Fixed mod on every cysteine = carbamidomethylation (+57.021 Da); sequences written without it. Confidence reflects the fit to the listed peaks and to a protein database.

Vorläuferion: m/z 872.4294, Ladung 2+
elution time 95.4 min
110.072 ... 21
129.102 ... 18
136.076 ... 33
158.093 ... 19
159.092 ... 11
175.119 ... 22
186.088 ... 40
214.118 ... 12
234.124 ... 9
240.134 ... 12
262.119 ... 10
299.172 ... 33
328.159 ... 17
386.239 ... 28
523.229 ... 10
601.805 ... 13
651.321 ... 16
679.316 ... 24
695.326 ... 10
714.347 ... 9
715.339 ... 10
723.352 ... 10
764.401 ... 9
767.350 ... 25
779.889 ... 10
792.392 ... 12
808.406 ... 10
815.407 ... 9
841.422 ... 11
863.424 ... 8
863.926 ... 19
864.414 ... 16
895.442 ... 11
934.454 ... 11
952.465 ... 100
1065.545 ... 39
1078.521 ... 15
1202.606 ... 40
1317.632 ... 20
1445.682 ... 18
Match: NAIQDHIGSLNWGYR 99%
Theoretical neutral mass: 1742.8489 Da | Precursor error: -2.6 ppm | Intensity explained: 75% | Source protein: Uncharacterized protein (DPMN_121039, A0A9D4JP42) | Location: 246-260 | Measured neutral mass: 1742.844 Da | Order not shown by the fragments: N11-Y14
Assignments: H immonium at 110.07, Y immonium at 136.08, a2 at 158.09, W immonium at 159.09, y1 at 175.12, b2 at 186.09, b3 at 299.17, y10++ at 601.81, a6 at 651.32, b6 at 679.32, y5 at 695.33, y12-H2O++ at 714.35, y12++ at 723.35, a7 at 764.40, y13++ at 779.89, b7 at 792.39, y6 at 808.41, y14++ at 815.41, precursor-H2O++ at 863.42, precursor-NH3++ at 863.93, y7 at 895.44, y8-H2O at 934.45, y8 at 952.47, y9 at 1065.55, y10 at 1202.61, y11 at 1317.63, y12 at 1445.68

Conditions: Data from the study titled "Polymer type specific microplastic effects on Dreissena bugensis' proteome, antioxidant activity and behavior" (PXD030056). The sample was sourced from Dreissena rostriformis bugensis. Experimental condition: material: digestive gland. Digested with trypsin. Analysis was carried out on Q Exactive HF-X.